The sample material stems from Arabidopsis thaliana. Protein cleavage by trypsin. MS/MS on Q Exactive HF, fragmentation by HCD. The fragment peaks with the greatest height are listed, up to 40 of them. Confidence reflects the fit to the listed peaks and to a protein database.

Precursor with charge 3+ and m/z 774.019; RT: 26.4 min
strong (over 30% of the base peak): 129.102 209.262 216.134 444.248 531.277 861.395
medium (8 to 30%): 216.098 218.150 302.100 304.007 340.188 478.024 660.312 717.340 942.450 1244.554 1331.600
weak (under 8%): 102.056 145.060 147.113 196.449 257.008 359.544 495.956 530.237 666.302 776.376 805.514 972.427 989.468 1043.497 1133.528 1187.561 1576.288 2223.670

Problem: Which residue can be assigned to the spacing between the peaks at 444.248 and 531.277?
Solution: Between the peaks lies a gap of 87.029, matching serine (S), for which the residue mass is 87.032.

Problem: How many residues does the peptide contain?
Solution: 23 residues long.

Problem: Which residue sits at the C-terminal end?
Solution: K = lysine.

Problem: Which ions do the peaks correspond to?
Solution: imm(E) (102.056); y1-H2O (129.102); internal-GS (145.060); y1 (147.113); internal-SQ (216.098); b2 (216.134); y2 (218.150); internal-PIE (340.188); y4 (444.248); y11-NH3(2+) (530.237); y5 (531.277); y6 (660.312); b13(2+) (666.302); y7 (717.340); y9 (861.395); b8 (942.450); y10-NH3 (972.427); y10 (989.468); b9 (1043.497); y12 (1133.528); b11 (1187.561); b12 (1244.554); b13 (1331.600)

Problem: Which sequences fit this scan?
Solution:
1. SKPIEEEETGSGSQSGGESPEAK - almost certain

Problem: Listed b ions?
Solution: b2, b8, b9, b11, b12 and b13.